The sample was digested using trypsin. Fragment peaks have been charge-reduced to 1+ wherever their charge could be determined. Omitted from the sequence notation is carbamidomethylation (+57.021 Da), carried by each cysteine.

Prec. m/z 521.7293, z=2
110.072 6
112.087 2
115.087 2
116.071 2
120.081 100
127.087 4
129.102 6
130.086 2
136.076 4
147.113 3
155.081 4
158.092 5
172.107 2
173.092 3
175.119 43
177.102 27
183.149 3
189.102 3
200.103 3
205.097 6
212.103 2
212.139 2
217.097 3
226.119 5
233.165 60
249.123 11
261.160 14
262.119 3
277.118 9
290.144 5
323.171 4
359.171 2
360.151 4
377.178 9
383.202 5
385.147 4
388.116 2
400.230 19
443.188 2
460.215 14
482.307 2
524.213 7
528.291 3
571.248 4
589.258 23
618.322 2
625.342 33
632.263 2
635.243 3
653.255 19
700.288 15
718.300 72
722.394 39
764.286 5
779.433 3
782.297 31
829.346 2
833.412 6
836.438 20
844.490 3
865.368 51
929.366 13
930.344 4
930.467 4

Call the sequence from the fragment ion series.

The precursor at m/z 521.7293 with charge 2+ has a neutral mass of 1041.444 Da.

In the y series, reading runs from the C-terminus and begins at water plus a proton (19.018):
y1 175.119: +156.101 = R
y2 290.144: +115.025 = D
y3 377.178: +87.034 = S
y4 524.213: +147.035 = M(+15.99)
y5 653.255: +129.042 = E
y6 782.297: +129.042 = E
y7 929.366: +147.069 = F
Interval from the last y ion to the full peptide (MH+): 113.09 = L/I

The match is IFEEM[+15.9949]SDR (calculated mass 1041.444 Da). Caveat: nothing in these steps tells L from I.

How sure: very strong
Ion assignments:
imm F: 120.081
y6-CH4SO: 718.300
a2: 233.165
y7-CH4SO: 865.368
y1: 175.119
y6: 782.297
y5-CH4SO: 589.258
y5: 653.255
b2: 261.160
y4-CH4SO: 460.215
y7: 929.366
internal FE-CO: 249.123
y3: 377.178
internal FE: 277.118
y4: 524.213
y6-H2O: 764.286
y2: 290.144
y1-NH3: 158.092
y3-NH3: 360.151
y5-H2O: 635.243
y3-H2O: 359.171
imm R-NH3: 112.087